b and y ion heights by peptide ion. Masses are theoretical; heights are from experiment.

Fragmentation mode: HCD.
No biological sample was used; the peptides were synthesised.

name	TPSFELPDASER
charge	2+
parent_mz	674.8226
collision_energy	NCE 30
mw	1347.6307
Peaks
(175.119 50) y1
(199.108 170) b2
(286.140 80) b3
(304.162 10) y2
(391.194 30) y3
(394.201 20) y7 2+
(433.208 60) b4
(462.231 160) y4
(562.251 160) b5
(577.258 40) y5
(624.299 230) y11 2+
(674.310 1000) y6
(675.335 770) b6
(787.394 310) y7
(916.437 350) y8
(1063.505 190) y9
(1150.537 300) y10
//

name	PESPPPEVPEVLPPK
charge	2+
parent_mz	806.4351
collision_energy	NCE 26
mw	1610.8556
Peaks
(227.103 70) b2
(244.166 20) y2
(314.135 100) b3
(341.218 200) y3
(411.187 20) b4
(454.302 20) y4
(508.240 20) b5
(552.819 30) y10 2+
(601.345 240) y11 2+
(649.871 1000) y12 2+
(693.387 200) y13 2+
(779.466 70) y7
(833.404 40) b8
(878.535 20) y8
(1104.630 110) y10
(1201.683 200) y11
(1271.652 60) b12
(1298.735 90) y12
(1385.767 50) y13
//

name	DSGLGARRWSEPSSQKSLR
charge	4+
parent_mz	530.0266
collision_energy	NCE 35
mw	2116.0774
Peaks
(175.119 438) y1
(203.066 83) b2
(252.169 83) y4 2+
(260.088 21) b3
(288.203 146) y2
(359.714 83) y6 2+
(375.235 1000) y3
(405.867 21) b11 3+
(407.220 42) b8 2+
(451.756 125) y8 2+
(500.260 21) b9 2+
(503.330 604) y4
(516.278 42) y9 2+
(543.776 42) b10 2+
(563.304 83) y14 3+
(582.312 62) y15 3+
(608.297 542) b11 2+
(610.634 21) b17 3+
(631.389 104) y5
(639.013 104) y17 3+
(656.823 42) b12 2+
(657.331 42) b7
(668.024 42) y18 3+
(700.339 167) b13 2+
(718.421 167) y6
(743.855 250) b14 2+
(807.885 104) b15 2+
(902.505 21) y8
//

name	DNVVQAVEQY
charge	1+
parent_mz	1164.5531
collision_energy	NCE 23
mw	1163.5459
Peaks
(230.077 20) b2
(310.140 30) y2
(329.146 120) b3
(428.214 230) b4
(439.182 40) y3
(538.251 50) y4
(556.273 220) b5
(609.288 170) y5
(627.310 720) b6
(726.378 1000) b7
(737.346 320) y6
(836.415 100) y7
(855.421 550) b8
(935.483 20) y8
(983.479 350) b9
//

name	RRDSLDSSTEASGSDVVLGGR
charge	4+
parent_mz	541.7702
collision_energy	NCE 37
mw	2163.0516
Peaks
(175.119 140) y1
(232.140 30) y2
(289.162 360) y3
(372.193 140) b6 2+
(402.246 500) y4
(428.236 40) b3
(459.225 20) b8 2+
(501.314 430) y5
(509.749 80) b9 2+
(573.791 20) y12 2+
(574.271 370) b10 2+
(588.278 20) b17 3+
(600.383 130) y6
(609.789 160) b11 2+
(653.305 110) b12 2+
(667.831 20) y14 2+
(681.816 80) b13 2+
(711.347 40) y15 2+
(715.410 50) y7
(725.332 70) b14 2+
(743.379 80) b6
(782.845 1000) b15 2+
(830.411 30) b7
(832.380 100) b16 2+
(859.463 50) y9
(881.914 30) b17 2+
(917.444 30) b8
(946.495 20) y10
//

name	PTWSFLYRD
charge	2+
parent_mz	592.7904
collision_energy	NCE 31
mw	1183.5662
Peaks
(199.108 470) b2
(290.146 60) y2
(385.187 40) b3
(453.209 160) y3
(472.219 50) b4
(493.740 20) y7 2+
(526.272 40) b8 2+
(566.293 180) y4
(713.362 300) y5
(800.394 740) y6
(986.473 1000) y7
(1087.521 480) y8
//

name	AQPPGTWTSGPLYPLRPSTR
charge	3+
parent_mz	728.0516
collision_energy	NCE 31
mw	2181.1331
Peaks
(175.119 91) y1
(200.103 273) b2
(460.251 45) y4
(600.348 91) y10 2+
(628.859 136) y11 2+
(672.375 227) y12 2+
(722.899 364) y13 2+
(815.939 273) y14 2+
(866.462 136) y15 2+
(894.973 364) y16 2+
(943.500 728) y17 2+
(992.026 1000) y18 2+
//

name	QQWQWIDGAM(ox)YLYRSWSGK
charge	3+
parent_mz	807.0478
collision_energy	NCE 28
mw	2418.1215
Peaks
(147.113 51) y1
(204.134 77) y2
(257.124 256) b2
(291.166 77) y3
(443.204 205) b3
(564.278 51) y5
(571.262 51) b4
(580.298 51) y9 2+
(653.816 77) y10 2+
(689.335 26) y11 2+
(717.845 359) y12 2+
(720.379 51) y6
(775.359 692) y13 2+
(831.901 718) y14 2+
(883.442 77) y7
(924.941 1000) y15 2+
(988.970 282) y16 2+
(996.526 51) y8
(1064.989 51) b16 2+
(1082.010 436) y17 2+
(1159.589 51) y9
//

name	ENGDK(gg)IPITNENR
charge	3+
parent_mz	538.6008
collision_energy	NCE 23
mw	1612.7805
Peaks
(244.093 30) b2
(266.627 10) y4 2+
(289.162 30) y2
(317.151 50) y5 2+
(386.185 40) b6 2+
(418.204 30) y3
(422.220 1000) y7 2+
(434.712 30) b7 2+
(478.762 30) y8 2+
(491.254 30) b8 2+
(532.247 190) y4
(541.777 20) b9 2+
(633.295 480) y5
(657.344 20) y10 2+
(658.279 30) b5
(685.855 80) y11 2+
(742.876 10) y12 2+
(746.379 100) y6
(771.363 180) b6
(843.432 460) y7
//